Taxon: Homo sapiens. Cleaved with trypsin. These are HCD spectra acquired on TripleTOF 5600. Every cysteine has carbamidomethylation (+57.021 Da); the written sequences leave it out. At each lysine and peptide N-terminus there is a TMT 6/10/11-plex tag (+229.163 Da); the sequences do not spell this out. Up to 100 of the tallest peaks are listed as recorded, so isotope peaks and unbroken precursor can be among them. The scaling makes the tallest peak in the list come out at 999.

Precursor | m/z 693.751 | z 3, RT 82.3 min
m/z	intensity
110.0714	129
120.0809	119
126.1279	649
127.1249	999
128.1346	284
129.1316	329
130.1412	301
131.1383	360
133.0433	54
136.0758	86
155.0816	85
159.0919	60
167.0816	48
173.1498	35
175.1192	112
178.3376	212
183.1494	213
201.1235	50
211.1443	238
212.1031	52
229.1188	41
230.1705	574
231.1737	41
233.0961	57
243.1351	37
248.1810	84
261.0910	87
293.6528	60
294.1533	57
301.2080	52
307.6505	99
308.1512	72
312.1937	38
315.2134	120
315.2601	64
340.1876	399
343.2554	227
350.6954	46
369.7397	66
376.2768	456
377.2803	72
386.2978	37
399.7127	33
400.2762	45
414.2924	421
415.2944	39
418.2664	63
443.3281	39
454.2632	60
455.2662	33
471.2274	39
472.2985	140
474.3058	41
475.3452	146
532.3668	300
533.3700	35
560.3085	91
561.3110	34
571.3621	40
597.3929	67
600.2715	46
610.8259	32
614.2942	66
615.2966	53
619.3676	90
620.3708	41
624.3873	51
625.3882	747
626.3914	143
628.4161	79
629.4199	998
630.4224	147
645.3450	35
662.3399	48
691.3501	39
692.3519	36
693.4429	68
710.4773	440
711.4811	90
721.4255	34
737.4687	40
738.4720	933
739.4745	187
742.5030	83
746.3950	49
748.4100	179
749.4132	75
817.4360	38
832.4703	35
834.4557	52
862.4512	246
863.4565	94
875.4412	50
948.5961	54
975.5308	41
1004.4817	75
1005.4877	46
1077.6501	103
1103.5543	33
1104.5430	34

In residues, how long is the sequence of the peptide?
15 residues long.

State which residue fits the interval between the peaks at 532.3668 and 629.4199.
The gap comes to 97.0531. The residue that fits is proline (P), residue mass 97.0528.

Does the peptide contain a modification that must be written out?
No, none to report.

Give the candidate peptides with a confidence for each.
* LAPNIPLEMELPGVK | 99%

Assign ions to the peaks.
reporter 127.1249; y4 629.4199; b5 738.4720; b4 625.3882; reporter 126.1279; intact tag 230.1705; y1 376.2768; a5 710.4773; b2 414.2924; int(PLE) 340.1876; reporter 131.1383; reporter 129.1316; reporter 130.1412; y3 532.3668; reporter 128.1346; int(IP) 211.1443; b1 343.2554; int(IP-CO) 183.1494; b5 iso1 739.4745; y4 iso1 630.4224; y2 475.3452; b4 iso1 626.3914; y4(2+) 315.2134; b8 1077.6501; a5 iso1 711.4811; int(EM) 261.0910; int(PG) 155.0816; y5 742.5030; y1 iso1 377.2803; a4 597.3929; a1 315.2601; int(EM-CO) 233.0961; int(PN) 212.1031; int(PLEME) 600.2715; intact tag iso1 231.1737; int(PLEM) 471.2274; b2 iso1 415.2944; a2 386.2978; int(LE) 243.1351; y3 iso1 533.3700

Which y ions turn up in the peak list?
y1, y2, y3, y4 and y5.

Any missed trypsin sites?
The peptide contains none.

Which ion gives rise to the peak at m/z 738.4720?
m/z 738.4720 is assigned as b5, that is, the first 5 residues (LAPNI), charge 1+.